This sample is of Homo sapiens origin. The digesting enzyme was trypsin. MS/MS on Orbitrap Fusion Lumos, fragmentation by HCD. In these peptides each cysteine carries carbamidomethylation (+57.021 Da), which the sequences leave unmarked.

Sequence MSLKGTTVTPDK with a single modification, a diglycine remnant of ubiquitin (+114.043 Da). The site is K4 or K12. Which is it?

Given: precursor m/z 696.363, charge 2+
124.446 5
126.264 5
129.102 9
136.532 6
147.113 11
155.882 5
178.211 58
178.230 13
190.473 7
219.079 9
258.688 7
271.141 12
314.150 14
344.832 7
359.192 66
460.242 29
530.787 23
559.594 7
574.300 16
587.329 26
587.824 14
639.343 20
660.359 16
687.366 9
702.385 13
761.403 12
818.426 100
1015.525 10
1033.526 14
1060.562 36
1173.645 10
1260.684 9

Putting the modification on K4 matches y3 at 359.192, y6 at 660.359 and y8 at 818.426; putting it on K12 does not. MSLK[+114.0429]GTTVTPDK, modified at K4.

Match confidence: very high, 99%
Explained peaks: 147.113 = y1, 359.192 = y3, 460.242 = y4, 660.359 = y6, 761.403 = y7, 818.426 = y8, 1060.562 = y9, 530.787 = y9^2+, 1173.645 = y10, 587.329 = y10^2+, 1260.684 = y11, 219.079 = b2, 574.300 = b4, 1033.526 = b9, 129.102 = y1-H2O, 314.150 = b3-H2O, 1015.525 = b9-H2O, 687.366 = p-H2O^2+